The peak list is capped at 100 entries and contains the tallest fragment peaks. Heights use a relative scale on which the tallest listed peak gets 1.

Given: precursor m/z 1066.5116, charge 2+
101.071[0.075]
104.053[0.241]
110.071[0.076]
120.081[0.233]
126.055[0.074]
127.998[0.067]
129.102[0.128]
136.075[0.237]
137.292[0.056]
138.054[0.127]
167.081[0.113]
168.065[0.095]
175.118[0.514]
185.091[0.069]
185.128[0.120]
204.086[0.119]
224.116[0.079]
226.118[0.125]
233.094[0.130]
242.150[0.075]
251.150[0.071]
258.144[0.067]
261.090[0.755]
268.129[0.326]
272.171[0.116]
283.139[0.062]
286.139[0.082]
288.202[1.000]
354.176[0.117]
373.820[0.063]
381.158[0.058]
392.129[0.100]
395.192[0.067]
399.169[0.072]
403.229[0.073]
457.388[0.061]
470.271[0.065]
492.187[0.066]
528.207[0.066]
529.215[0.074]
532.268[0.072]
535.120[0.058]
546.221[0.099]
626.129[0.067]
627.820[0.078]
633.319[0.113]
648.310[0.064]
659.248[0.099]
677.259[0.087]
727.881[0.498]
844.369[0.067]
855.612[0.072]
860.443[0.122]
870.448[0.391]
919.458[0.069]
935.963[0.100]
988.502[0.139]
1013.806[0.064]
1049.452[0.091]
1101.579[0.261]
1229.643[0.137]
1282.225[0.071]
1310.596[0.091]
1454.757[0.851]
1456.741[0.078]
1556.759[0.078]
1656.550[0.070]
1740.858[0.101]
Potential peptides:
1) MEMPSTPQQLQNLTEDIR isolated at M+1, probability 90%
Molecular formula: C88H147N25O32S2
Intensity explained: 65%
Protein match: Laminin subunit beta-1 (LAMB1, P07942)
Protein's organism: Homo sapiens
Precursor neutral mass: 2131.009 Da (M+1 peak)
Stretches of unproven order: M1-E2, P4-T6, P7-Q8, N12-L13
Ion assignments: 288.202 -> y2+, 1454.757 -> y12+, 261.090 -> b2+, 175.118 -> y1+, 727.881 -> y12++, 870.448 -> y15++, 268.129 -> internal-PST-H2O, 1101.579 -> y9+, 104.053 -> immonium M, 988.502 -> y8+, 1229.643 -> y10+, 233.094 -> a2+, 226.118 -> internal-PQ, 860.443 -> y7+, 354.176 -> internal-PQQ, 167.081 -> internal-PS-H2O, 633.319 -> y5+, 935.963 -> y16++, 392.129 -> b3+, 659.248 -> b6-H2O+, 677.259 -> b6+, 286.139 -> internal-PST, 101.071 -> immonium Q, 242.150 -> internal-QL, 403.229 -> y3+, 532.268 -> y4+, 185.091 -> internal-PS

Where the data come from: In terms of species, the sample is from Homo sapiens. Enzyme used for proteolysis: trypsin. Acquired with HCD fragmentation.